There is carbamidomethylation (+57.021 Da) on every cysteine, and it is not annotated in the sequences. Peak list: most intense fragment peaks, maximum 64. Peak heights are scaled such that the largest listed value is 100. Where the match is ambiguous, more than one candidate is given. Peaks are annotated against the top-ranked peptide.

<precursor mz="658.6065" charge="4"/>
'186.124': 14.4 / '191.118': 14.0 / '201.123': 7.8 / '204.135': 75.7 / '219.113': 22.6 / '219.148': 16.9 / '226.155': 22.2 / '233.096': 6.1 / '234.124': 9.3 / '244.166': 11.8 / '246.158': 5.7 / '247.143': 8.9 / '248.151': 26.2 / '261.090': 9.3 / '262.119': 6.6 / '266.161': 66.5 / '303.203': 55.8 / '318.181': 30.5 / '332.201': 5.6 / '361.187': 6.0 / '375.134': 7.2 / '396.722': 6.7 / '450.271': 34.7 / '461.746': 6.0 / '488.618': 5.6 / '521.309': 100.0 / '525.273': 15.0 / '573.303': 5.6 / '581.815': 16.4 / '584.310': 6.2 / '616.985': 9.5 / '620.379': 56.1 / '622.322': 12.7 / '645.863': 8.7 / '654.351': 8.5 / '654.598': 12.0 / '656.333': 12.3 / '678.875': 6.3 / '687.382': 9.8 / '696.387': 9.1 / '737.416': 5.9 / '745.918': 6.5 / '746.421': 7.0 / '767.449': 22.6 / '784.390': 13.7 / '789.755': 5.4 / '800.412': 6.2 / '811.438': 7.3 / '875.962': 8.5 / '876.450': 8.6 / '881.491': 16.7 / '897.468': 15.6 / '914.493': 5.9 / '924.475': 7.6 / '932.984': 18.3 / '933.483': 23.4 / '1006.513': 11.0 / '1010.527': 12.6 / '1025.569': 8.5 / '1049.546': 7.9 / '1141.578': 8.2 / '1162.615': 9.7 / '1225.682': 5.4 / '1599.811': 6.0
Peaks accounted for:
mz,ion
204.14,y2
303.20,y3
450.27,y4
521.31,y5
620.38,y6
767.45,y7
881.49,y8
1010.53,y9
1141.58,y10
266.16,b2
246.16,b4^2
332.20,b6^2
396.72,b7^2
1049.55,b9
525.27,b9^2
1162.62,b10
581.82,b10^2
645.86,b11^2
696.39,b12^2
745.92,b13^2
811.44,b14^2
875.96,b15^2
584.31,b15^3
932.98,b16^2
622.32,b16^3
1006.51,b17^2
186.12,y2-H2O
248.15,b2-H2O
573.30,b10-NH3^2
687.38,b12-H2O^2
924.48,b16-NH3^2
654.35,precursor-NH3^4
191.12,int(AF-CO)
201.12,int(TV)
219.11,int(AF)
219.15,int(FV-CO)
226.16,int(KP)
233.10,int(ME-CO)
234.12,int(NF-CO)
247.14,int(FV)
261.09,int(ME)
262.12,int(NF)
318.18,int(FVA)
361.19,int(NFV)
375.13,int(MEN)
654.60,precursor-NH3^4 M+1
746.42,b13^2 M+1
933.48,b16^2 M+1
Candidate peptides:
  HKPKATEEQLKTVMENFVAFVGK, 0.99
Modifications: none
Chemical formula: C119H191N31O34S
Monoisotopic mass: 2630.3890 Da
Error: +3.0 ppm
Matched intensity: 87%
Bond coverage: 17 of 22
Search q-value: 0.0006
Organism: Bos taurus
Measured neutral mass: 2630.397 Da
Order taken from the database: H1-K2, P3-K4, A5-T6, E8-Q9, G22-K23

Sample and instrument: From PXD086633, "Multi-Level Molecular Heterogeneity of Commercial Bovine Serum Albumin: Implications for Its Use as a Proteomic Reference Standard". Organism of origin: Bos taurus. Conditions of this sample: material: commercial serum albumin preparation; commercial source: Sigma-Aldrich; extract: reduced, carbamidomethylated, trypsin digest. Peptides were generated by digestion with trypsin. Mass spectrometer: Q Exactive. Fragmentation method: HCD.